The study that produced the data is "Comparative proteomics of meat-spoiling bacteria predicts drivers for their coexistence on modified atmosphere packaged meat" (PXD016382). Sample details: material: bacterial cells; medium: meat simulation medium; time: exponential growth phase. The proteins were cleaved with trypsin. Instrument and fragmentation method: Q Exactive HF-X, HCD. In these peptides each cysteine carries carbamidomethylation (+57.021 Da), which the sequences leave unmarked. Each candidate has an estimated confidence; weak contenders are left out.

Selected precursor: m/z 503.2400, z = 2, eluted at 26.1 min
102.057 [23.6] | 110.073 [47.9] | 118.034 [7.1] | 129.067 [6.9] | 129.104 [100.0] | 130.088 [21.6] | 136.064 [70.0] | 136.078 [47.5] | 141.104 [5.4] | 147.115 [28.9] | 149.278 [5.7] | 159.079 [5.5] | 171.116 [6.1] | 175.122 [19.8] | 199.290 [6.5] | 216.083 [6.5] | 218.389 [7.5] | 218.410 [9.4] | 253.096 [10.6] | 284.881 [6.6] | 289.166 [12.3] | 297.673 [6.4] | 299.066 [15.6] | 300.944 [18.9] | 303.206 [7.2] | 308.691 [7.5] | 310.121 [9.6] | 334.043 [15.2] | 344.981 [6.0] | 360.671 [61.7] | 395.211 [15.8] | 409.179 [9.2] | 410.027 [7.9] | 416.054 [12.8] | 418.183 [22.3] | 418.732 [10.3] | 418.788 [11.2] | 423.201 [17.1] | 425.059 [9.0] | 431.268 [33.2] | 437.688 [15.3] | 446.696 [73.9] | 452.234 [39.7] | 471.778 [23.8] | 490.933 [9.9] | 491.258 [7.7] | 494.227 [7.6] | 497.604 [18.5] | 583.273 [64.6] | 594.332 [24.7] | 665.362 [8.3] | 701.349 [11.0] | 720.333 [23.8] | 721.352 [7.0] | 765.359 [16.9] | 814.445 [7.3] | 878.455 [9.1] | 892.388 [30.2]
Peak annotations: 175.122 (y1 +R); 289.166 (y2 +N); 452.234 (y3 +Y); 583.273 (y4 +M); 720.333 (y5 +H); 360.671 (y5(2+)); 418.183 (y6(2+) +D); 892.388 (y7 +G); 446.696 (y7(2+)); 171.116 (b2 +IG); 423.201 (b4 +DH); 409.179 (y6-H2O(2+)); 437.688 (y7-H2O(2+)); 395.211 (a4); 494.227 (parent-H2O(2+)); 253.096 (internal-DH); 310.121 (internal-GDH); 110.073 (immonium H); 136.078 (immonium Y)
Peptide candidates:
1. IGDHMYNR	99%
Modifications: none; Chemical formula: C42H64N14O13S; Theoretical neutral mass: 1004.4498 Da; Precursor error: +15.5 ppm; Cleavages seen: 7 of 7; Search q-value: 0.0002; Species: Brochothrix thermosphacta; Precursor neutral mass: 1004.465 Da; Order taken from the database: none